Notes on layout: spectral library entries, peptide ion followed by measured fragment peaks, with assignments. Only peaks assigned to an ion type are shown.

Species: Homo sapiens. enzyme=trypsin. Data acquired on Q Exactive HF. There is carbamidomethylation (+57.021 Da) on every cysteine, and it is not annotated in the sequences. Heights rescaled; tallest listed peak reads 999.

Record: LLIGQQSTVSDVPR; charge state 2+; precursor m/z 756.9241
1286.674(309)[y(12)] 1173.588(999)[y(11)] 1156.561(138)[y(11)-17] 1155.573(37)[y(11)-18] 1116.570(170)[y(10)] 1099.538(63)[y(10)-17] 988.506(530)[y(9)] 971.481(143)[y(9)-17] 860.447(692)[y(8)] 773.415(253)[y(7)]
672.367(230)[y(6)] 643.835(39)[y(12)(2+)] 573.300(354)[y(5)] 549.783(85)[y(10)-18(2+)] 486.265(101)[y(4)] 485.753(38)[y(9)-18(2+)] 427.230(48)[internal-IGQQ] 412.254(75)[internal-LIGQ] 371.241(364)[y(3)] 340.259(48)[b(3)]
314.146(72)[internal-GQQ] 299.172(178)[internal-IGQ] 284.197(45)[internal-LIG] 272.172(316)[y(2)] 255.145(49)[y(2)-17] 227.176(852)[b(2)] 199.181(655)[a(2)] 186.088(94)[internal-GQ] 175.119(75)[y(1)] 171.113(58)[internal-IG]
Confidence in the match: confident, 99%

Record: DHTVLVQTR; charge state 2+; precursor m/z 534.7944
816.494(842)[y(7)] 798.484(166)[y(7)-18] 715.447(485)[y(6)] 616.379(373)[y(5)] 525.791(171)[parent-18(2+)] 503.294(159)[y(4)] 477.282(47)[y(8)(2+)] 468.274(132)[y(8)-18(2+)] 435.196(75)[b(4)-18] 404.227(71)[y(3)]
387.201(45)[y(3)-17] 354.141(159)[b(3)] 336.130(155)[b(3)-18] 253.093(999)[b(2)] 239.115(54)[internal-HT] 235.083(88)[b(2)-18] 225.098(243)[a(2)] 175.119(184)[y(1)] 158.093(44)[y(1)-17] 110.071(539)[imm H]
Confidence in the match: confident, 99%

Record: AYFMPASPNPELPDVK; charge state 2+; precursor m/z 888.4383
1263.659(718)[y(12)] 1095.570(178)[y(10)] 1008.539(419)[y(9)] 797.445(369)[y(7)] 458.261(530)[y(4)] 382.177(803)[b(3)] 256.131(191)[internal-PAS] 246.181(238)[y(2)] 235.108(999)[b(2)] 207.113(468)[a(2)]
136.076(429)[imm Y] 120.081(917)[imm F]
Confidence in the match: confident, 99%